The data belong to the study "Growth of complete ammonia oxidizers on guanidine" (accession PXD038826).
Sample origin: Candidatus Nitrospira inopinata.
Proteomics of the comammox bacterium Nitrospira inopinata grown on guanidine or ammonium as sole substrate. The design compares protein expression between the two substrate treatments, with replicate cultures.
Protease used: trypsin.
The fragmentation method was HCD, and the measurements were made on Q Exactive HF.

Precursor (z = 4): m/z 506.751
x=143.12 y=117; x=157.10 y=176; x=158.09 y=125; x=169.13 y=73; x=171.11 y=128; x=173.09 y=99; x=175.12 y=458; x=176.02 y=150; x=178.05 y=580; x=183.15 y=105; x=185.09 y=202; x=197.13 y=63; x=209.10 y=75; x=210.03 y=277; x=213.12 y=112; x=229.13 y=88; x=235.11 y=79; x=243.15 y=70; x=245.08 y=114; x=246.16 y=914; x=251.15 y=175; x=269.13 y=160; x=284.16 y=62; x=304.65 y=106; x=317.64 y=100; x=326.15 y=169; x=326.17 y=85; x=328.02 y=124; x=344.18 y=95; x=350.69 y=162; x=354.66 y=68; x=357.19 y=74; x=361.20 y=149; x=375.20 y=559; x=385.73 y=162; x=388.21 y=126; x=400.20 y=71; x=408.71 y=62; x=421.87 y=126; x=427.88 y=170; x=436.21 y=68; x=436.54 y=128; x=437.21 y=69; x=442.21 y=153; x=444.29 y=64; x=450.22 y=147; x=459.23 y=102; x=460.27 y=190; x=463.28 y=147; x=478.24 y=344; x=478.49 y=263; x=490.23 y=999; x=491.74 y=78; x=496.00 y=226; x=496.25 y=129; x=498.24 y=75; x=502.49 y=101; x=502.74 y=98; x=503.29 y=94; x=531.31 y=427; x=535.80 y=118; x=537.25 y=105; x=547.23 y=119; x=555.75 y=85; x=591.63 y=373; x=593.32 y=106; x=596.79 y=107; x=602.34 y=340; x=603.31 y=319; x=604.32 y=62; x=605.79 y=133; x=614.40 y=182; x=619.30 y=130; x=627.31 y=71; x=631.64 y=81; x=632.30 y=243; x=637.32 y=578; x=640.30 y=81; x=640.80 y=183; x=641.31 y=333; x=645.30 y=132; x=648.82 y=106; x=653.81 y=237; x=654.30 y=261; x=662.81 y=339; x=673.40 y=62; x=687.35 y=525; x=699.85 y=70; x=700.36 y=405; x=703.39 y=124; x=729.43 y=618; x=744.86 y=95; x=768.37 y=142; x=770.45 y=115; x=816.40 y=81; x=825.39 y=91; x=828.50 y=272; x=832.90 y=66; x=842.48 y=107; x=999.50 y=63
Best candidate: (carb)-AHRQDGMDRLTPLDEAR
ID confidence: possible, 55%
Precursor neutral mass: 2022.975 Da
Matched peaks:
175.12 y1
246.16 y2
375.20 y3
490.23 y4
603.31 y5
700.36 y6
350.69 y6^2+
535.80 y9^2+
593.32 y10^2+
687.35 y12^2+
744.86 y13^2+
591.63 y15^3+
637.32 y16^3+
478.24 y16^4+
326.15 b5^2+
354.66 b6^2+
555.75 b9^2+
662.81 b11^2+
442.21 b11^3+
825.39 b14^2+
158.09 y1-NH3
229.13 y2-NH3
357.19 y3-H2O
317.64 b5-NH3^2+
547.23 b9-NH3^2+
653.81 b11-H2O^2+
654.30 b11-NH3^2+
502.49 prec-NH3^4+
245.08 int. DE
326.17 int. PLD
400.20 int. RQD
537.25 int. HRQD
478.49 y16^4+ M+1
502.74 prec-NH3^4+ M+1